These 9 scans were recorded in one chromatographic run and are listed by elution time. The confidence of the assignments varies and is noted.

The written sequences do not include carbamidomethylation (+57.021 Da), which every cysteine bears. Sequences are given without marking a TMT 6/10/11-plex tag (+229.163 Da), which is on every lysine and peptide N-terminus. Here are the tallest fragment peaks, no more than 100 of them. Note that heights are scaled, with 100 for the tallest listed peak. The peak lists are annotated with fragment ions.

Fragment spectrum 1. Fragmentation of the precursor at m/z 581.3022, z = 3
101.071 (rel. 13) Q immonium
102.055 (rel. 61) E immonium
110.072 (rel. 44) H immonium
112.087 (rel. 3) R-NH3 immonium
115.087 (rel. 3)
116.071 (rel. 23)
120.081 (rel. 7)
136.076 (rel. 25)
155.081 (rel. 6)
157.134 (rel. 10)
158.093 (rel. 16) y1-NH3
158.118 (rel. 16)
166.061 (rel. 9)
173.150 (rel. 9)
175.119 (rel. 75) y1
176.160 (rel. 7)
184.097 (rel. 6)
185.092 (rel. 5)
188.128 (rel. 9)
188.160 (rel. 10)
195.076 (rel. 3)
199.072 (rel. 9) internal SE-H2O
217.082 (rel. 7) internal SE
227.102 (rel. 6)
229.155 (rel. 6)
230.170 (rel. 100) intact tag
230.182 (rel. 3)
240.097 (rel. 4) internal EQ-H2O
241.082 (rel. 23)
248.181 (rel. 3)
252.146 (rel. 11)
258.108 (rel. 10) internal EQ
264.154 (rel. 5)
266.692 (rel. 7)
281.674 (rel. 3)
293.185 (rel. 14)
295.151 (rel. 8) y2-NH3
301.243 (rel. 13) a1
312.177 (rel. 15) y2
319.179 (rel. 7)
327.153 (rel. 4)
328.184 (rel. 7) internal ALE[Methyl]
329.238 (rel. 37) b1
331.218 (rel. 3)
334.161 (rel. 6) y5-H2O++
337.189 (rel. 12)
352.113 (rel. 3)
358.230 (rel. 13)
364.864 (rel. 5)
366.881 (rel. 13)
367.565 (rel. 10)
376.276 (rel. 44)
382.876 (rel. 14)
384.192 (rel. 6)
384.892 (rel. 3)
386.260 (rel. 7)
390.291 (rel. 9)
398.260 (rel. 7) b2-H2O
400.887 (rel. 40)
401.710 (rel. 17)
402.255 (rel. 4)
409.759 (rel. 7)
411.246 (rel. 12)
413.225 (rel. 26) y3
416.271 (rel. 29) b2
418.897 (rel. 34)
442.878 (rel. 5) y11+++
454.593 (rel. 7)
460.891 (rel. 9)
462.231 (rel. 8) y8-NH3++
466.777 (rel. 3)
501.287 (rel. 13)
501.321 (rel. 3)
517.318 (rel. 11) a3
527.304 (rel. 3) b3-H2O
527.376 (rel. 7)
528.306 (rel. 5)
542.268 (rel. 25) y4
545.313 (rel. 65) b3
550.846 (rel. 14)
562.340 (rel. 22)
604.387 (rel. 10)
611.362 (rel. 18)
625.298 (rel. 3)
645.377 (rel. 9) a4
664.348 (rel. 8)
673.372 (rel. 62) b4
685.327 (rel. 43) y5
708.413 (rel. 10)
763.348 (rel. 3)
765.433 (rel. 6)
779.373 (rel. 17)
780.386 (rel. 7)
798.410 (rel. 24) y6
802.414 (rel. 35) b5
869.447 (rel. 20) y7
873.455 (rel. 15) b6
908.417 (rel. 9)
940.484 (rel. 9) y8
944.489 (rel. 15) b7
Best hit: VSEQEAALE[Methyl]ETHR (very likely)
Elemental formula: C70[13C]4H121N20[15N]O27
Precursor error: +0.1 ppm
Matched intensity: 55%
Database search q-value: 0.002
From protein: Dystrophin (Dmd, P11531)

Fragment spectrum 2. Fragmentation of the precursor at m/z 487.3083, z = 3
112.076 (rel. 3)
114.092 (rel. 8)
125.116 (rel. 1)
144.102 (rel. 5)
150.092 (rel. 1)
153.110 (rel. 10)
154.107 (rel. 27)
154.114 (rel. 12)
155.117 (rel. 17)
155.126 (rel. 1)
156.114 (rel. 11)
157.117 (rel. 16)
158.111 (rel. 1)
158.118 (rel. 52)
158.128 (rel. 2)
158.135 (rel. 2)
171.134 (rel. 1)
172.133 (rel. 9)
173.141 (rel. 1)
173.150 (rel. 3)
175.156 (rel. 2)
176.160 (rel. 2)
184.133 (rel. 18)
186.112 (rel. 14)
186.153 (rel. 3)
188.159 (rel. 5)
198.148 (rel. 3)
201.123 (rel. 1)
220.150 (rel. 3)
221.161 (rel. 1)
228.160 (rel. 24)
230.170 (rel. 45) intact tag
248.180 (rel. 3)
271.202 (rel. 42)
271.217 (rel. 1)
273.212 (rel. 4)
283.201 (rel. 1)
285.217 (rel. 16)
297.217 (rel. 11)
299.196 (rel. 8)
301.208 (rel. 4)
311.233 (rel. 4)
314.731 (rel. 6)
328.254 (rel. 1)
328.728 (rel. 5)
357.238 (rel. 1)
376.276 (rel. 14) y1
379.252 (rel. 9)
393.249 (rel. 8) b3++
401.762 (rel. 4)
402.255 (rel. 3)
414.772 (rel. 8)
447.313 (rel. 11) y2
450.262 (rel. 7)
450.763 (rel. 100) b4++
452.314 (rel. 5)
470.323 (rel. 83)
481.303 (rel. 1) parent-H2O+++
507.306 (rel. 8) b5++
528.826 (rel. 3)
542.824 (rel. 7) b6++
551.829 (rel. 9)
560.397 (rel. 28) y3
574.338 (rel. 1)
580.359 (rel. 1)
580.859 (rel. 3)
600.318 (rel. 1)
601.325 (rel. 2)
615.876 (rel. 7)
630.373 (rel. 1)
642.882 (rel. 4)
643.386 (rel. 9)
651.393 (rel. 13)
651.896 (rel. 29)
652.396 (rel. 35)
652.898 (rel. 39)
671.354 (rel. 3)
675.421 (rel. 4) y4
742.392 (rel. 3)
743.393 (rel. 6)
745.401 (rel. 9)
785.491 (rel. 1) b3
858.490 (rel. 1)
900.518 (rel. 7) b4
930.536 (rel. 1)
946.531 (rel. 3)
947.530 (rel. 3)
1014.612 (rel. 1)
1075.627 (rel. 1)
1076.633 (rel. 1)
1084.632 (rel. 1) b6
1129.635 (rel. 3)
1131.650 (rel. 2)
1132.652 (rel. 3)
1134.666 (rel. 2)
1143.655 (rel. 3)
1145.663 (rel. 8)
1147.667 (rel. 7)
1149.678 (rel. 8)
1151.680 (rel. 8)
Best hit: TKD[Dehydrated]DLAK (likely) / T[Dehydrated]KDDLAK (long shot)
The site of the modification is ambiguous.
From protein: Myosin-2 (Myh2, G3UW82)

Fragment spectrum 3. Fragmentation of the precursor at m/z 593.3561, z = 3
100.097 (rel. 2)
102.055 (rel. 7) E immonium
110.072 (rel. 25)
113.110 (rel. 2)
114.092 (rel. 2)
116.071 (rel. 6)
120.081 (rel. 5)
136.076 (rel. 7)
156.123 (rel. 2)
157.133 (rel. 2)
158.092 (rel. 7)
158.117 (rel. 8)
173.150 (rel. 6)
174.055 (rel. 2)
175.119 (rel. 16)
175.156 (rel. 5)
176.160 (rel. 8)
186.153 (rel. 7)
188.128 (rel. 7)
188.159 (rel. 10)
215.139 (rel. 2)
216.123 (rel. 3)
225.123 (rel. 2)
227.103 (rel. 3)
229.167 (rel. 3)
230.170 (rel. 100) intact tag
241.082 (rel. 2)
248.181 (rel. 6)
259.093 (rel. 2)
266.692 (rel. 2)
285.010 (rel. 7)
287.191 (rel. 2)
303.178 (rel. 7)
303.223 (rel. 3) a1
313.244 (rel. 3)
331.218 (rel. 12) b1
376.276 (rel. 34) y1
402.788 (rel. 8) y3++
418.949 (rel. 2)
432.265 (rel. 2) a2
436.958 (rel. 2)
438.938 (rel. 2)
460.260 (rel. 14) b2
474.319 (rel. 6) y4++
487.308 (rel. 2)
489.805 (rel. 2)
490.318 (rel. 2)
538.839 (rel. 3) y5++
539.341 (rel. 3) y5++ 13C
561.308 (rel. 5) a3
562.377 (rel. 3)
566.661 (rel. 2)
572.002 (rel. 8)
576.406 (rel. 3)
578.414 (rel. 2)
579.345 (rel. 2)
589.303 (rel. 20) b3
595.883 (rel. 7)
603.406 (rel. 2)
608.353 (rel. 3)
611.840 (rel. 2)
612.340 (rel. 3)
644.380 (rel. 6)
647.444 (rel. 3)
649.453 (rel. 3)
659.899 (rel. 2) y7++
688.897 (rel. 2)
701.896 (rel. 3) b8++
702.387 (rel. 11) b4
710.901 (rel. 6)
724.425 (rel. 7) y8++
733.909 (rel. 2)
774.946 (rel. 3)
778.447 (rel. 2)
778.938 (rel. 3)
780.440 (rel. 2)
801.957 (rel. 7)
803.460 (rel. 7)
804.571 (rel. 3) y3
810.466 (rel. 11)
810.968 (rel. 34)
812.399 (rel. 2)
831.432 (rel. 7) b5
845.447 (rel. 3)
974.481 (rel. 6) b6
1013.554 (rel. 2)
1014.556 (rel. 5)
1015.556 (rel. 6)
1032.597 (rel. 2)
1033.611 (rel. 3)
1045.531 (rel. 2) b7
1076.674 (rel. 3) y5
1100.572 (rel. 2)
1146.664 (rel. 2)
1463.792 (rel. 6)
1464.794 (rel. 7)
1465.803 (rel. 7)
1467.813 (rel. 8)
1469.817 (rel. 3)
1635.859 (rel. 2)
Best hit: TEELEE[Methyl]AKK (likely) / TEELE[Methyl]EAKK (long shot)
The site of the modification is ambiguous.

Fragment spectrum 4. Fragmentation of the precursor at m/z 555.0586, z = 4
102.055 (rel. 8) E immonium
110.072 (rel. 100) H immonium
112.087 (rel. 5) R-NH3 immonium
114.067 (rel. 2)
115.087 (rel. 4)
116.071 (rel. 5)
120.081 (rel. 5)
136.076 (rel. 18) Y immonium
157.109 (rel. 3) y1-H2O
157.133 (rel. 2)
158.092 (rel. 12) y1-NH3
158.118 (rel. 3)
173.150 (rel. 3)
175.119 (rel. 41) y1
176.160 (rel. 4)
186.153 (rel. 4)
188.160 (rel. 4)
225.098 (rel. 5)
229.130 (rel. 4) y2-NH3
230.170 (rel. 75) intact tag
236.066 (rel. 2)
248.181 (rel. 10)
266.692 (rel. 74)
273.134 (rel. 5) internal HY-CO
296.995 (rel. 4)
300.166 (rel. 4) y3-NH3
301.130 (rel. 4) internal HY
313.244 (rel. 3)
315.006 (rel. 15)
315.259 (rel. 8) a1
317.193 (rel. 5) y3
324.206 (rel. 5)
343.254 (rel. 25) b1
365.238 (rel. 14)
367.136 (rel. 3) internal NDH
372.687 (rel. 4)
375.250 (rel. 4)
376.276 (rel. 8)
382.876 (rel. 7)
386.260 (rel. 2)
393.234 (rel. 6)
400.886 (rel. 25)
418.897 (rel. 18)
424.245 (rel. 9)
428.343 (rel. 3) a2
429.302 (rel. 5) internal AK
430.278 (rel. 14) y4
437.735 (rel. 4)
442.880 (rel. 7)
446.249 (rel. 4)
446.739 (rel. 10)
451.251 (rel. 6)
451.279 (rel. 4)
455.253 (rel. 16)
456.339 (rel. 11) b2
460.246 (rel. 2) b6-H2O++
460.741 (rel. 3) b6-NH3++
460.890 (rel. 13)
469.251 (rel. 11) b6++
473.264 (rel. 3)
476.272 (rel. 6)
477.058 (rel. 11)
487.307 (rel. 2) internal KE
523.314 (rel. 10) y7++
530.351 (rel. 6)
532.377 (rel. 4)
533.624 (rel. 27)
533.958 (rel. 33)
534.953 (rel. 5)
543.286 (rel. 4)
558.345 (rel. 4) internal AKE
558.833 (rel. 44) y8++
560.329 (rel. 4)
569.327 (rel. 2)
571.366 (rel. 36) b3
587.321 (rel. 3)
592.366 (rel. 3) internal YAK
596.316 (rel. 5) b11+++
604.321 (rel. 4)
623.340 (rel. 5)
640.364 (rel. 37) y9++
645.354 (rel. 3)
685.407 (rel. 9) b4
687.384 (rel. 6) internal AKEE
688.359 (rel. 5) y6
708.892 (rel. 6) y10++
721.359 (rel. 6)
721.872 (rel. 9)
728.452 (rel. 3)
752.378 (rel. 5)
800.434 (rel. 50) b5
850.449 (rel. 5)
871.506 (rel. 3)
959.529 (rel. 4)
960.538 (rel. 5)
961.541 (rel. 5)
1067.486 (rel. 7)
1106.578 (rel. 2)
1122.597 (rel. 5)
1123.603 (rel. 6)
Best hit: LIDNDHYAKEEIAAR via the M+1 peak (near certain)
Elemental formula: C92[13C]8H160N24[15N]2O30
Matched intensity: 54%
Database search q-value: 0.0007
From protein: Spectrin alpha chain, erythrocytic 1 (Spta1, P08032)

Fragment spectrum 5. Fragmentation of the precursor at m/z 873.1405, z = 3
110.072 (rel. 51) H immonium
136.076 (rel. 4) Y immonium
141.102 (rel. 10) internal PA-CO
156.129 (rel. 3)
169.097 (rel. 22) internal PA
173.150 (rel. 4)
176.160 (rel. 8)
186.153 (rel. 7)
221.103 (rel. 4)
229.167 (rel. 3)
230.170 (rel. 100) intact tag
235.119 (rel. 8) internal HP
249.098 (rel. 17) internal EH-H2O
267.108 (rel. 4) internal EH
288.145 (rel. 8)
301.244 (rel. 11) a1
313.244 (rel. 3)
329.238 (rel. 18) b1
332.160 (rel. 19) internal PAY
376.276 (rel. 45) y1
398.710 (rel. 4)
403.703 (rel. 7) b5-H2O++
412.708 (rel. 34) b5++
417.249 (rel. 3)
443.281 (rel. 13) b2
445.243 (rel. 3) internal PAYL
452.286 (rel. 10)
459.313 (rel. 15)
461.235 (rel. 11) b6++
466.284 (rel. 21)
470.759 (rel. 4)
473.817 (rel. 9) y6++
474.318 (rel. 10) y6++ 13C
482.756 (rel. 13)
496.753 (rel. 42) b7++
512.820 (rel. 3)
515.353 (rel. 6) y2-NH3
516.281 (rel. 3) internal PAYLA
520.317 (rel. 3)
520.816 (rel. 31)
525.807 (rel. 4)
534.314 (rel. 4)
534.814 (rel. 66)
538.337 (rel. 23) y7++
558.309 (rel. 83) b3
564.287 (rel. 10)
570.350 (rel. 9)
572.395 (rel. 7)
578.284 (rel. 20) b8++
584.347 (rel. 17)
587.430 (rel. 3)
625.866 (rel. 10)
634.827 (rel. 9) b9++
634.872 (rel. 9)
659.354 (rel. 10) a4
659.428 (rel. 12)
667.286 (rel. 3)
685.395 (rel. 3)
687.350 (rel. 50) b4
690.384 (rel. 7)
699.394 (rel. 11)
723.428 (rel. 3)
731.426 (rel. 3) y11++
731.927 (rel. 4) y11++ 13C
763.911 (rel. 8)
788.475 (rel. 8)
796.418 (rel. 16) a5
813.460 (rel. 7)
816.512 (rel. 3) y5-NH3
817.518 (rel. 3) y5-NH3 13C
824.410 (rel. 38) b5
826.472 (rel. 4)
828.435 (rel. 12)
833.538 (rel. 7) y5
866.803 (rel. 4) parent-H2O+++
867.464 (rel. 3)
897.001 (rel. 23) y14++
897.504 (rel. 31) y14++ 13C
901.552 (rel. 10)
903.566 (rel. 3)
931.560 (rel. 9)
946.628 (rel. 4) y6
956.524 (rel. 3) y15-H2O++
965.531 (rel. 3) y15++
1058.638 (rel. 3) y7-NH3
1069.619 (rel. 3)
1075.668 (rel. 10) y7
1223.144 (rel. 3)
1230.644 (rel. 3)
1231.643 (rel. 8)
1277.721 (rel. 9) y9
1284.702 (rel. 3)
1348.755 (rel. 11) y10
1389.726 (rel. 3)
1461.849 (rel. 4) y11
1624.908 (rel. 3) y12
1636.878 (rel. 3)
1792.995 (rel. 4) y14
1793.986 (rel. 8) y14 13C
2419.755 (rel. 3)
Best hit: VNDEHPAYLASDEITTVRK via the M+1 peak (near certain)
Elemental formula: C109[13C]8H188N28[15N]2O37
Matched intensity: 67%
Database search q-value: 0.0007

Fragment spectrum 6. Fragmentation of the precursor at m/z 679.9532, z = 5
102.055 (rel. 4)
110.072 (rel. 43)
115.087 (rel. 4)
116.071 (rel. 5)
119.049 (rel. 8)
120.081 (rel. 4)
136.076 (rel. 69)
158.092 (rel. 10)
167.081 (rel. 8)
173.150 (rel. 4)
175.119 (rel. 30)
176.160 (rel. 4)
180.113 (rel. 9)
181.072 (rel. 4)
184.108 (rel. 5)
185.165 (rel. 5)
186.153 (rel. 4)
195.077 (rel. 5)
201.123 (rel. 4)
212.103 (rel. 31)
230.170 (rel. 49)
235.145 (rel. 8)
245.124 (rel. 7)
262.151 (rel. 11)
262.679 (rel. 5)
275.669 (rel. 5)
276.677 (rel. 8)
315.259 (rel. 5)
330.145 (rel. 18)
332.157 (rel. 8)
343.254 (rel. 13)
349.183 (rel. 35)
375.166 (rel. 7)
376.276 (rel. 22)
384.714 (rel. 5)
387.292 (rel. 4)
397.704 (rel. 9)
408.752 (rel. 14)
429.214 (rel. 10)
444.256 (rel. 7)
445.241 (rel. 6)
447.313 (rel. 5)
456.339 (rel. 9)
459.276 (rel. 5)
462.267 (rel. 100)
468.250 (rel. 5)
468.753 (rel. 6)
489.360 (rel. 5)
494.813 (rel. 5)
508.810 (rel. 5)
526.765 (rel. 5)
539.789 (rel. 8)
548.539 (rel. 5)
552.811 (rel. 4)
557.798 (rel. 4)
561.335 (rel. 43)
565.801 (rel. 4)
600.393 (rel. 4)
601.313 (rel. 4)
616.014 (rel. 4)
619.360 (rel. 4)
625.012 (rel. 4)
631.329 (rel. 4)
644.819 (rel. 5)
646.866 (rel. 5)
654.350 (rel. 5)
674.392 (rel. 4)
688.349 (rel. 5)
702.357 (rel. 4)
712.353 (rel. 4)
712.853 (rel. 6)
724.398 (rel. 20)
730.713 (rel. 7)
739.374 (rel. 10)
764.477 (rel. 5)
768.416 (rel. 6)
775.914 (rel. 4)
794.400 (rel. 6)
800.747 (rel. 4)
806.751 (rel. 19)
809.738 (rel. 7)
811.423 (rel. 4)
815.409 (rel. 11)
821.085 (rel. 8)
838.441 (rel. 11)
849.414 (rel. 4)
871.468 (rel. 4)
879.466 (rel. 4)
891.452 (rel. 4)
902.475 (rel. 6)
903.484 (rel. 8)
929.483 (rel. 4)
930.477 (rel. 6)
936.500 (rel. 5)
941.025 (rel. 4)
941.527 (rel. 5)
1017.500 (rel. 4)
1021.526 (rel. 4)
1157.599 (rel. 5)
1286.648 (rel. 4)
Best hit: unidentified

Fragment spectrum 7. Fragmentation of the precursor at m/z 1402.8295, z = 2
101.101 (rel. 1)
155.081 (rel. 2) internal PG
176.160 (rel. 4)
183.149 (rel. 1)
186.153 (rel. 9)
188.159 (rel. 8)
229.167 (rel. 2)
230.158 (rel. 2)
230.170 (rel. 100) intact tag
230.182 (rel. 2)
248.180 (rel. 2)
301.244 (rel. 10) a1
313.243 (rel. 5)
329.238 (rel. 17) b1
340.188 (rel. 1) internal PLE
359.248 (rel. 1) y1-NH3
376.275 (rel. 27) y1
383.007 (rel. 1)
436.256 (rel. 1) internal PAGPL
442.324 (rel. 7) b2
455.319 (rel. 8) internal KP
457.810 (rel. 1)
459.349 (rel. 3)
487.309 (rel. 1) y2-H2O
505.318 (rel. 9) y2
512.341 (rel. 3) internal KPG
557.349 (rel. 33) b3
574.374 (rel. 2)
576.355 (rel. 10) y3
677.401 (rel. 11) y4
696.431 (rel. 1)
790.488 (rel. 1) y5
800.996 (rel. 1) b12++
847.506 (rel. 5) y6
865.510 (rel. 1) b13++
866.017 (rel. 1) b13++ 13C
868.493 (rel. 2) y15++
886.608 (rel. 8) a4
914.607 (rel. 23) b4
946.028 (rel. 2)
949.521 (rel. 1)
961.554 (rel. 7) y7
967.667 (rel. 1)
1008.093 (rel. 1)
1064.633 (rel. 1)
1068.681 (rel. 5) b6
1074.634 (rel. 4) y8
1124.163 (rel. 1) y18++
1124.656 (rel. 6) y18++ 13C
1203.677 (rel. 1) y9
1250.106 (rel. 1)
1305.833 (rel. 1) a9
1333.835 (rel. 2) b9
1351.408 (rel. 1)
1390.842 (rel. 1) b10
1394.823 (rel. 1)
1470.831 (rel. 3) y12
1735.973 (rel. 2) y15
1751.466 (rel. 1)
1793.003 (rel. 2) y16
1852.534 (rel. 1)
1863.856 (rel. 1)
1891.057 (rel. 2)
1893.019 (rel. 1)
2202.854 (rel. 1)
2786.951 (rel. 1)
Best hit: VLDKPGPPAGPLEINGLTAEK via the M+1 peak (near certain)
Elemental formula: C119[13C]12H218N27[15N]3O36
Matched intensity: 84%
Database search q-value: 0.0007
From protein: Titin (Ttn, A2ASS6)

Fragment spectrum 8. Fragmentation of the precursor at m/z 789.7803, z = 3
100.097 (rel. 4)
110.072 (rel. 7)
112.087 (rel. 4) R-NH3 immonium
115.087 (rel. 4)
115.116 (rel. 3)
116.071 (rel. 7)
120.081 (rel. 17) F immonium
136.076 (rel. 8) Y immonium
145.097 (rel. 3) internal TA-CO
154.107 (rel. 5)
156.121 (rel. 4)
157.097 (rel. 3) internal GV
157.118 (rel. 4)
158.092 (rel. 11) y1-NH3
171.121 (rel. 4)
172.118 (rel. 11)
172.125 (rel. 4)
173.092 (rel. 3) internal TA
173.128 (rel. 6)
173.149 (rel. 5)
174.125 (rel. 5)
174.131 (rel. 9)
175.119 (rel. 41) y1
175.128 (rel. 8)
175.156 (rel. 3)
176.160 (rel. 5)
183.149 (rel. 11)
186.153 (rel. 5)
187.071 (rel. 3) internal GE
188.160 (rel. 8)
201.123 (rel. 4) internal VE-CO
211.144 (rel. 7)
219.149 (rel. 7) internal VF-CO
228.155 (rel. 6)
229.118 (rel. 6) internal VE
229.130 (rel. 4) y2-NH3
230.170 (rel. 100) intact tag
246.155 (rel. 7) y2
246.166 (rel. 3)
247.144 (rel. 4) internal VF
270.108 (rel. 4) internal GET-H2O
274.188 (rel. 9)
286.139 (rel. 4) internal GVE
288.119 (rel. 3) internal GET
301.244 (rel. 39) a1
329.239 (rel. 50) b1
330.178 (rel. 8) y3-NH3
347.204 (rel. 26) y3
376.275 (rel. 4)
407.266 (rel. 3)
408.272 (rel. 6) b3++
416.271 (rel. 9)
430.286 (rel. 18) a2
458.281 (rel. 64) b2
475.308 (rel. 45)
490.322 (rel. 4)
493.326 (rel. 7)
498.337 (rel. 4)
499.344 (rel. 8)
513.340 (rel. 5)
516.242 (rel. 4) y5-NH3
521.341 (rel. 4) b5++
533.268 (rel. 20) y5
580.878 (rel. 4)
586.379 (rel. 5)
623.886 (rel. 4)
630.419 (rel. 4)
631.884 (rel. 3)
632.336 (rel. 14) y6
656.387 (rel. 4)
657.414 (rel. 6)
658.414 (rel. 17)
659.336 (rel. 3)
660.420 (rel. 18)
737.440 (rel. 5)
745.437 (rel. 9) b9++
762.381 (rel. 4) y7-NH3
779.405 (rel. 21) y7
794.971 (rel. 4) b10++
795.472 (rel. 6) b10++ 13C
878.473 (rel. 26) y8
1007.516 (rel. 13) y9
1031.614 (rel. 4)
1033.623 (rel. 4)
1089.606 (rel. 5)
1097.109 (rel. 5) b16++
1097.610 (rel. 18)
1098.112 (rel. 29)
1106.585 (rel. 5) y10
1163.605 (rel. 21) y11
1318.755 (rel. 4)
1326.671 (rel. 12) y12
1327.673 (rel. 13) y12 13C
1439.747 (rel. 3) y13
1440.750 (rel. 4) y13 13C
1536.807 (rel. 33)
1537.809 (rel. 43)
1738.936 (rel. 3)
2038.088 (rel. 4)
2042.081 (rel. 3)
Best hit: VEKP[Oxidation]LYGVEVFVGETAR (likely)

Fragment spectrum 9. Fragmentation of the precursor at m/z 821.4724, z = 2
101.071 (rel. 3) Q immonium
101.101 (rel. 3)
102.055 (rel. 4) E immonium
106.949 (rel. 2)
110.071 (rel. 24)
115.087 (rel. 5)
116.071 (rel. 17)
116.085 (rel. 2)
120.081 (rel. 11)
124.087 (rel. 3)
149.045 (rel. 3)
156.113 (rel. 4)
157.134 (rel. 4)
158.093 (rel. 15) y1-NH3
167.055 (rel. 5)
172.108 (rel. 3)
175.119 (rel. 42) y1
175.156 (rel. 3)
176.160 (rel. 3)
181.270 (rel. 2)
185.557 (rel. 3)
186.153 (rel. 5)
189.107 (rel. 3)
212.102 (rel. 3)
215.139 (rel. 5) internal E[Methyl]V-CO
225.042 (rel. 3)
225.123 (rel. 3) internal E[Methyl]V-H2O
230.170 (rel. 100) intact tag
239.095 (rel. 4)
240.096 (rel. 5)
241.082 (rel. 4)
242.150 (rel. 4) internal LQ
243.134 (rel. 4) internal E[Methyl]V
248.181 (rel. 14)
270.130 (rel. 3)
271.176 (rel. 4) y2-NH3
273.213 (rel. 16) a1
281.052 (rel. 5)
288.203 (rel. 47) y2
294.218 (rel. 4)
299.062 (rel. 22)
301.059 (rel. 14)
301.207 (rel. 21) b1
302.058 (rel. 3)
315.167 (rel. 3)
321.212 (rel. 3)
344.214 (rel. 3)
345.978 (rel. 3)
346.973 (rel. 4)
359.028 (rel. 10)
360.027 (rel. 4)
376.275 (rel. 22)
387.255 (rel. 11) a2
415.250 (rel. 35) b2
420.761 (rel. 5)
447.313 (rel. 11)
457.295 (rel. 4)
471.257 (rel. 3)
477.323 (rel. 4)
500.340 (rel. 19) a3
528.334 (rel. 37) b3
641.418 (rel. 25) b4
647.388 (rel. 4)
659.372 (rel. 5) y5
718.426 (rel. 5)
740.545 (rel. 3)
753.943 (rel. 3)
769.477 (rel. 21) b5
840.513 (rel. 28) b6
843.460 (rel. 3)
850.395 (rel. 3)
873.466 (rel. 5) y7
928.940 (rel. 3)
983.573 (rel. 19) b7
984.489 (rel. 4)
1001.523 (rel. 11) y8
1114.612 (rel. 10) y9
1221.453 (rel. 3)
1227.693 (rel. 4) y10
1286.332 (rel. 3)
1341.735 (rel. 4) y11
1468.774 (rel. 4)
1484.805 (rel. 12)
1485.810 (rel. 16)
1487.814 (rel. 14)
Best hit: ANLLQAE[Methyl]VE[Methyl]ELR (toss-up) / ANLLQAE[Methyl]VEE[Methyl]LR (toss-up)
The site of the modification is ambiguous.
From protein: Myosin-3 (Myh3, P13541)

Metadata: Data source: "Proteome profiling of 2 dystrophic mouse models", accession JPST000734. The biological material was derived from Mus musculus. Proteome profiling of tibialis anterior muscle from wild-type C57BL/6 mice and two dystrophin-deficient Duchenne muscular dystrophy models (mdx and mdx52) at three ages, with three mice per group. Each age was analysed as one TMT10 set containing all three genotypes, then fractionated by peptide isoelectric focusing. Proteolytic enzyme: trypsin. Fragmentation was carried out by HCD, with Q Exactive as the instrument.